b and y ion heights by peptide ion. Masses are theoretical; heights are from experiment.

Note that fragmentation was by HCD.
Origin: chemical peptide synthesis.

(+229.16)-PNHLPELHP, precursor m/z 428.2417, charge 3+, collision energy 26
116.071:29% y_1
253.130:10% y_2
289.666:100% b_3^2
296.658:13% y_5^2
346.208:27% b_4^2
366.214:7% y_3
441.266:34% b_2
459.256:23% b_6^2
495.256:12% y_4
515.798:15% b_7^2
578.325:92% b_3
584.327:5% b_8^2
592.309:76% y_5
691.409:20% b_4
705.393:4% y_6
917.504:4% b_6
1030.588:7% b_7

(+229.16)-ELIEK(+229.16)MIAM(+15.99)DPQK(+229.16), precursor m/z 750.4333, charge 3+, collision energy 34
301.197:6% y_3^2
359.213:8% b_1
376.276:14% y_1
472.297:6% b_2
504.334:3% y_2
536.344:11% b_5^2
585.381:6% b_3
601.387:100% y_3
601.865:25% b_6^2
658.407:31% b_7^2
693.925:22% b_8^2
714.424:8% b_4
716.414:8% y_4
767.443:6% b_9^2
768.438:3% y_9^2
824.956:36% b_10^2
934.487:3% y_6

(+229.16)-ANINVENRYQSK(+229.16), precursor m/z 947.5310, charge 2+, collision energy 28
301.207:67% b_1
376.276:52% y_1
415.250:78% b_2
463.308:41% y_2
512.790:37% y_6^2
528.334:41% b_3
570.820:15% b_8^2
591.366:30% y_3
626.846:15% y_8^2
642.377:63% b_4
716.381:11% b_10^2
741.446:41% b_5
754.430:41% y_4
759.897:11% b_11^2
797.431:30% y_11^2
870.488:93% b_6
910.531:11% y_5
984.531:19% b_7
1024.574:100% y_6
1140.632:22% b_8
1153.616:37% y_7
1252.685:33% y_8
1366.728:67% y_9
1431.754:15% b_10
1479.812:22% y_10
1518.786:15% b_11
1593.855:48% y_11

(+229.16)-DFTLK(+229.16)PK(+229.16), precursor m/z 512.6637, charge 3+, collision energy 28
345.197:35% b_1
376.276:15% y_1
415.797:15% y_3^2
472.339:17% y_4^2
473.328:100% y_2
492.266:11% b_2
522.863:17% y_5^2
532.331:67% b_5^2
593.313:15% b_3
596.397:58% y_6^2
706.397:15% b_4
830.586:3% y_3
943.670:2% y_4
1063.655:4% b_5

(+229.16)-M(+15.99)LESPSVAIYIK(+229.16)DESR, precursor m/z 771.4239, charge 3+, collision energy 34
175.119:33% y_1
262.151:100% y_2
377.206:22% b_1
391.194:85% y_3
432.243:5% y_5^2
488.785:6% y_6^2
490.290:8% b_2
506.221:13% y_4
570.317:24% y_7^2
619.332:18% b_3
626.859:12% y_8^2
662.377:13% y_9^2
706.364:23% b_4
803.954:39% y_12^2
847.470:35% y_13^2
863.478:13% y_5
890.449:12% b_6
904.026:5% b_12^2
911.991:23% y_14^2
961.539:16% b_13^2
968.533:25% y_15^2
976.562:12% y_6
989.518:7% b_7
1026.060:11% b_14^2
1060.555:16% b_8
1069.576:11% b_15^2
1139.626:21% y_7
1252.710:11% y_8
1323.747:9% y_9

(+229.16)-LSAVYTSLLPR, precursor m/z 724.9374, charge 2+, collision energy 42
175.119:49% y_1
272.172:95% y_2
343.254:70% b_1
385.256:19% y_3
425.245:1% y_7^2
430.286:52% b_2
498.340:10% y_4
501.323:67% b_3
585.372:11% y_5
600.392:100% b_4
763.455:34% b_5
849.483:16% y_7
864.503:18% b_6
948.551:10% y_8
951.535:29% b_7
1019.588:11% y_9
1064.619:8% b_8
1106.620:32% y_10
1177.703:2% b_9
1274.756:5% b_10

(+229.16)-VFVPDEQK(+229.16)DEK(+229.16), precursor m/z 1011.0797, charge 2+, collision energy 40
329.239:77% b_1
376.276:22% y_1
476.307:100% b_2
505.318:32% y_2
575.375:34% b_3
617.856:4% y_6^2
620.345:11% y_3
675.369:2% y_7^2
723.896:8% y_8^2
758.924:3% b_9^2
787.455:10% b_5
916.498:3% b_6
977.603:9% y_4
1044.556:3% b_7
1105.662:6% y_5
1234.704:14% y_6
1349.731:3% y_7
1446.784:28% y_8
1545.852:3% y_9

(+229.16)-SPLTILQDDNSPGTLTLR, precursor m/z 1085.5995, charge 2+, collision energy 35
175.119:30% y_1
288.203:8% y_2
317.202:100% b_1
389.251:9% y_3
502.335:5% y_4
527.339:34% b_3
603.382:5% y_5
628.387:61% b_4
660.404:3% y_6
741.471:44% b_5
757.457:33% y_7
844.489:17% y_8
854.555:37% b_6
927.502:5% y_17^2
958.532:81% y_9
982.613:12% b_7
1073.559:52% y_10
1097.640:16% b_8
1188.585:26% y_11
1212.667:16% b_9
1316.644:30% y_12
1326.710:8% b_10
1413.742:13% b_11
1429.728:47% y_13
1542.812:19% y_14
1643.860:15% y_15
1756.944:4% y_16
1853.997:29% y_17
1996.080:3% b_17

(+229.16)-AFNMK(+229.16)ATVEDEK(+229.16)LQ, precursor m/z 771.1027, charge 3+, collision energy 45
147.076:25% y_1
260.160:6% y_2
301.207:100% b_1
448.276:40% b_2
525.812:21% b_5^2
561.331:19% b_6^2
562.319:73% b_3
611.855:17% b_7^2
617.418:15% y_3
661.389:7% b_8^2
693.359:28% b_4
725.910:4% b_9^2
746.461:22% y_4
783.424:22% b_10^2
847.945:6% b_11^2
861.488:9% y_5
990.531:9% y_6
1050.617:10% b_5
1089.599:5% y_7
1121.654:7% b_6
1190.647:4% y_8
1222.702:2% b_7
1261.684:4% y_9

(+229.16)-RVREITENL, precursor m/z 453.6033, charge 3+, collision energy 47
132.102:57% y_1
193.639:24% b_1^2
246.145:2% y_2
321.224:100% b_3^2
385.745:90% b_4^2
442.287:31% b_5^2
485.340:14% b_2
492.811:17% b_6^2
557.333:19% b_7^2
614.354:5% b_8^2

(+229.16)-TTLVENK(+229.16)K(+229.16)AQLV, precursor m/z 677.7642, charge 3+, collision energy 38
231.170:29% y_2
331.218:100% b_1
432.266:71% b_2
545.350:86% b_3
572.895:29% y_6^2
622.884:43% b_7^2
629.916:86% y_7^2
644.418:100% b_4
694.437:43% y_8^2
743.971:57% y_9^2
773.461:57% b_5
787.524:43% y_5
800.514:29% y_10^2
801.513:29% b_8^2
851.037:57% y_11^2
901.061:14% b_10^2

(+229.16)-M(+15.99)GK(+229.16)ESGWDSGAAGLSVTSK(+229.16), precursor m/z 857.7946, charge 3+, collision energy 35
376.276:35% y_1
377.206:6% b_1
460.767:4% b_4^2
463.308:50% y_2
504.283:4% b_5^2
532.794:4% b_6^2
564.355:98% y_3
625.834:4% b_7^2
663.424:42% y_4
683.347:40% b_8^2
726.863:6% b_9^2
750.456:100% y_5
755.374:21% b_10^2
790.893:27% b_11^2
826.428:23% y_15^2
854.922:27% b_13^2
863.540:23% y_6
911.464:8% b_14^2
920.561:69% y_7
954.980:8% b_15^2
991.599:40% y_8
1004.514:2% b_16^2
1062.636:10% y_9
1064.581:2% b_6
1069.578:4% y_17^2
1098.089:12% y_18^2
1119.657:17% y_10
1206.689:40% y_11
1321.716:10% y_12
1365.687:4% b_8
1507.795:2% y_13
1564.817:4% y_14
1651.849:4% y_15

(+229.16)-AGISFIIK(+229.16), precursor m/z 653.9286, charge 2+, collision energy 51
301.207:56% b_1
358.229:100% b_2
376.276:46% y_1
471.313:55% b_3
489.360:21% y_2
558.345:76% b_4
602.444:5% y_3
705.413:23% b_5
749.512:2% y_4
818.497:5% b_6
836.544:2% y_5

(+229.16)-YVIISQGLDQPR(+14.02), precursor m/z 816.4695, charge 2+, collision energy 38
189.135:27% y_1
286.187:24% y_2
393.234:100% b_1
414.246:99% y_3
492.302:89% b_2
529.273:3% y_4
605.386:69% b_3
642.357:1% y_5
699.378:8% y_6
718.470:32% b_4
805.502:12% b_5
827.437:3% y_7
914.469:18% y_8
933.561:4% b_6
990.582:9% b_7
1027.553:16% y_9
1103.666:2% b_8
1140.637:15% y_10
1218.693:12% b_9
1239.706:12% y_11
1346.752:3% b_10